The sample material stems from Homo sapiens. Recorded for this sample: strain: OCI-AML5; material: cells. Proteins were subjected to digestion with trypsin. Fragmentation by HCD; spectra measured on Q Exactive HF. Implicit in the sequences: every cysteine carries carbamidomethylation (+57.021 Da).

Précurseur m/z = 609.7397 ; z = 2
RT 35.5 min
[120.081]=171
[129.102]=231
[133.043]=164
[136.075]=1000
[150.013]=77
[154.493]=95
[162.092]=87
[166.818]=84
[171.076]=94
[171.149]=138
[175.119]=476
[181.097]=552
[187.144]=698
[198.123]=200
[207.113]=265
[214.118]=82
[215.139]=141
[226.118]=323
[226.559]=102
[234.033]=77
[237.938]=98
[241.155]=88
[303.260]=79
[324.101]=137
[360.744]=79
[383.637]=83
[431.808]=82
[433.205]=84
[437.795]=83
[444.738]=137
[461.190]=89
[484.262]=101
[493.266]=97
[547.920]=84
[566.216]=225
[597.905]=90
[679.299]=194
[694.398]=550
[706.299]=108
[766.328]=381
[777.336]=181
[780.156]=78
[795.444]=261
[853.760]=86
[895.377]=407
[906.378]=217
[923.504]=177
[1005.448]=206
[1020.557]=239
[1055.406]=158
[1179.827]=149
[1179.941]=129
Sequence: YCESLACCR
Match confidence: secure
Modified residues: only the fixed ones | Matched intensity: 31% | Species: Homo sapiens | Observed mass: 1217.465 Da
Peak assignments:
133.043 immonium C(cam)
136.075 immonium Y
175.119 y1
324.101 b2
566.216 y4
679.299 y5
766.328 y6
895.377 y7
1055.406 y8